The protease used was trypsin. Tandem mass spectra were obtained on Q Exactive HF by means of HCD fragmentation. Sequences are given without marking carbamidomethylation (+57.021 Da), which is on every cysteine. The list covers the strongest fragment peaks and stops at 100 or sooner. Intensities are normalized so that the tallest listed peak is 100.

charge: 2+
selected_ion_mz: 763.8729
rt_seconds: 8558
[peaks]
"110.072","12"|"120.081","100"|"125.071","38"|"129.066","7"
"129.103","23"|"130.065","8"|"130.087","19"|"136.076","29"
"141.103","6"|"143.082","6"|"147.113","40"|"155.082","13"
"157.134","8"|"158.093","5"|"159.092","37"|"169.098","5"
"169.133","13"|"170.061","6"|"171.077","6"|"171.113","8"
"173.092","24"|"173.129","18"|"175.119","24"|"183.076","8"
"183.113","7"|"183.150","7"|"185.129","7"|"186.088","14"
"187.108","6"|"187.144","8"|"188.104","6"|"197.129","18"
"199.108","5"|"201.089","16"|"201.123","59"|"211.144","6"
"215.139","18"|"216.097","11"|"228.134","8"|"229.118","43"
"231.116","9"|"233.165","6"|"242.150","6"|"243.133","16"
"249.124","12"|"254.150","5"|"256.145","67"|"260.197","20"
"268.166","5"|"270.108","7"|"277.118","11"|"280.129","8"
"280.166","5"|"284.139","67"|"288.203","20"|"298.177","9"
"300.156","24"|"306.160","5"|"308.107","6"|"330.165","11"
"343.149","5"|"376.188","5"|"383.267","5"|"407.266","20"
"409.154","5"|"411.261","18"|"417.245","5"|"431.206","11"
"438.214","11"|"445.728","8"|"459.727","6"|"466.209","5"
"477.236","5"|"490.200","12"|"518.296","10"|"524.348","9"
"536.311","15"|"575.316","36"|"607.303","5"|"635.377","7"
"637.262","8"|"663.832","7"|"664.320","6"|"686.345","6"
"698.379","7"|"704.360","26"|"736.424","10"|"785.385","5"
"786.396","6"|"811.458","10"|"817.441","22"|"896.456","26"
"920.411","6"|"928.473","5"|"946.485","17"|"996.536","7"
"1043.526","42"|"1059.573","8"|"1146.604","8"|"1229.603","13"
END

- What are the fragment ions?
    120.081 immonium F
  129.103 y1-H2O
  130.087 y1-NH3
  147.113 y1
  159.092 immonium W
  173.092 a2
  183.076 b2-H2O
  201.089 b2
  260.197 y2
  280.129 b3-H2O
  330.165 int TVE
  376.188 int VEF
  407.266 y3
  409.154 int FCT
  431.206 int PWF
  466.209 b4-H2O
  477.236 int TVEF
  490.200 int CTVE
  518.296 y4-H2O
  536.311 y4
  635.377 y5
  663.832 y10^2
  736.424 y6
  896.456 y7
  1043.526 y8
  1229.603 y9

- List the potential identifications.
  EAPWFCTVEFLK (confident)

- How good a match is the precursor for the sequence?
  A theoretical m/z of 763.8710 puts the error at +2.4 ppm.

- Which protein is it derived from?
  Putative choline-phosphate cytidylyltransferase (pcyt-1, P49583, Caenorhabditis elegans), residues 152 to 163.